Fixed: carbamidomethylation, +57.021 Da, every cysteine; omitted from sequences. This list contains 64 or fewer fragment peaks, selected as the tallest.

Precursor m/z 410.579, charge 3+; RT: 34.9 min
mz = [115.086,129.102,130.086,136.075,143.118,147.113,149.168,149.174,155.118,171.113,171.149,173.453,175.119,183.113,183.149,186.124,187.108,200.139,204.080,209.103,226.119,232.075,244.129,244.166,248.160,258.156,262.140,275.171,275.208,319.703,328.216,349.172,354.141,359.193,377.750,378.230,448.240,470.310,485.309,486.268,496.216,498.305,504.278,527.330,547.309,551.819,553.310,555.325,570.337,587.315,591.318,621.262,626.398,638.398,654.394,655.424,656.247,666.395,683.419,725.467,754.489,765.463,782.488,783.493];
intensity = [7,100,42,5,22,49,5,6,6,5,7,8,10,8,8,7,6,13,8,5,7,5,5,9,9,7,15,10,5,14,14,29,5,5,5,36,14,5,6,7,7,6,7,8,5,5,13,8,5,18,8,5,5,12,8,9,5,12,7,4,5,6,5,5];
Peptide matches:
1. KVREGIVVSDK, high
Modified residues: none | Molecular formula: C53H96N16O17 | Theoretical neutral mass: 1228.7139 Da | Intensity explained: 45% | Source protein: Small ribosomal subunit protein uS17 (rpsQ, Q8RIG4) | Location: 6-16 | Observed mass: 1228.715 Da
Identified fragments: 129.102 (y1-H2O) | 130.086 (y1-NH3) | 147.113 (y1) | 244.129 (y2-H2O) | 262.140 (y2) | 349.172 (y3) | 448.240 (y4) | 547.309 (y5) | 553.310 (b5-NH3) | 570.337 (b5) | 655.424 (a6) | 666.395 (b6-NH3) | 683.419 (b6) | 754.489 (a7) | 765.463 (b7-NH3) | 782.488 (b7)

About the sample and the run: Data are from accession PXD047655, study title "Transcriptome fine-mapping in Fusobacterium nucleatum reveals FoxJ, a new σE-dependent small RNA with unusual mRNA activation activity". The sample comes from Fusobacterium nucleatum subsp. nucleatum ATCC 23726. Recorded for this sample: strain: ATCC 23726; material: cells; genome: NZ_CP028109.1. The digest was prepared with trypsin. Instrument = Orbitrap Fusion; fragmentation = HCD.